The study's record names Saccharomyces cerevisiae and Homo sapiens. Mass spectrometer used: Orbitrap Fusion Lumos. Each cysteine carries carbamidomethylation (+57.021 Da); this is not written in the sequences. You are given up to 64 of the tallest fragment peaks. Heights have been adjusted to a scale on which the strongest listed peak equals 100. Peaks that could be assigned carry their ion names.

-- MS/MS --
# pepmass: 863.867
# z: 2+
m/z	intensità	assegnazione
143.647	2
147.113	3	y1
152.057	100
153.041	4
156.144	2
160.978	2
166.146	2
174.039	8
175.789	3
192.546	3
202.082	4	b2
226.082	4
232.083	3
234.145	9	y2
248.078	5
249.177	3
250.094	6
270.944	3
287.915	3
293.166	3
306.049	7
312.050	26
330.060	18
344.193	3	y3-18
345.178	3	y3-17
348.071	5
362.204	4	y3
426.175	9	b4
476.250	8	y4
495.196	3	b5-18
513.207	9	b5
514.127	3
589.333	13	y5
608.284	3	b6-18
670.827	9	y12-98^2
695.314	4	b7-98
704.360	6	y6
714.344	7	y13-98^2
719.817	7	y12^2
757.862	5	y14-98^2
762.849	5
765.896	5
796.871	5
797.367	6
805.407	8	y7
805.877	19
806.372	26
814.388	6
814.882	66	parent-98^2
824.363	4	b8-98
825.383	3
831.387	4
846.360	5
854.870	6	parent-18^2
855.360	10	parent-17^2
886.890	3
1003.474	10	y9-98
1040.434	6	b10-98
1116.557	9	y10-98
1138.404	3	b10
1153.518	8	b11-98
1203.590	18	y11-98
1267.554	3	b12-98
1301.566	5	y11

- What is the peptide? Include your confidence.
  NSSHSLS(ph)ETDLNQSK (high)

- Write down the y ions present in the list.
  y1, y2, y3, y4, y5, y6, y7, y11 and y12.

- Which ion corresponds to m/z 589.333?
  m/z: 589.333 | Ion: y5 | Description: the last 5 residues (LNQSK), charge 1+

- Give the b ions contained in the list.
  b2, b4, b5 and b10.